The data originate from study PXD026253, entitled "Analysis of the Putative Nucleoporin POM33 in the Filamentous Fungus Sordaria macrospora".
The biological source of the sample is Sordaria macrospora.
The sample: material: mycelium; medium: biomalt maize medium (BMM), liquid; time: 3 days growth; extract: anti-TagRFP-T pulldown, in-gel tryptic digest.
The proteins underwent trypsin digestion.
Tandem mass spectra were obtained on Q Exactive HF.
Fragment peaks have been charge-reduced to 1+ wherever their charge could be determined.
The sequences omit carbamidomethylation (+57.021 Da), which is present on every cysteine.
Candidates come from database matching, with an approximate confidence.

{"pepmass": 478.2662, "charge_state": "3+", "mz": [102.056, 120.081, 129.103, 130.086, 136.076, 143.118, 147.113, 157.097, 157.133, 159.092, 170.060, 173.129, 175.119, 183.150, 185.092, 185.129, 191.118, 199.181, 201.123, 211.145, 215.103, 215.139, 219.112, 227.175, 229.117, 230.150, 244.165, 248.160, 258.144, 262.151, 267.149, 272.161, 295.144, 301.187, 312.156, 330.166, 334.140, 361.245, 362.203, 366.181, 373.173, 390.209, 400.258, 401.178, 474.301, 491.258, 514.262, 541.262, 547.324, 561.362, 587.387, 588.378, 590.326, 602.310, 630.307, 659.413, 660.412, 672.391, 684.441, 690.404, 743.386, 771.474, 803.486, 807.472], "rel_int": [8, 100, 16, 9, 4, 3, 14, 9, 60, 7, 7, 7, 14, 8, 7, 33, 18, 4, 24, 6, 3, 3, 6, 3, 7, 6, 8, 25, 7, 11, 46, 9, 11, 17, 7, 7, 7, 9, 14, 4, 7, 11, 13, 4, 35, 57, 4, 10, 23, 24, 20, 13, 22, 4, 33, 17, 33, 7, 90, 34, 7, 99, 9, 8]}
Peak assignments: y1 +K at 147.113, y2 +T at 248.160, y3 +I at 361.245, y5 +SL at 561.362, y6 +E at 690.404, y7 +L at 803.486, b2 +KE at 258.144, b3 +D at 373.173, b6 +VSA at 630.307, b7 +L at 743.386, y1-H2O at 129.103, y1-NH3 at 130.086, y6-H2O at 672.391, b5-H2O at 541.262, a2 at 230.150, a6 at 602.310, E immonium at 102.056
Top candidate: KEDVSALESLITK
ID confidence: 0.99
PTMs: none; Elemental formula: C62H109N15O23; Explained intensity: 20%; Backbone bonds with an ion: 8 of 12; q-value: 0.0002; Source protein: Transport protein USO1 (SMACR_09359, A0A8S8ZFR5); Position in protein: 1353-1365; Protein's organism: Sordaria macrospora; Precursor neutral mass: 1431.777 Da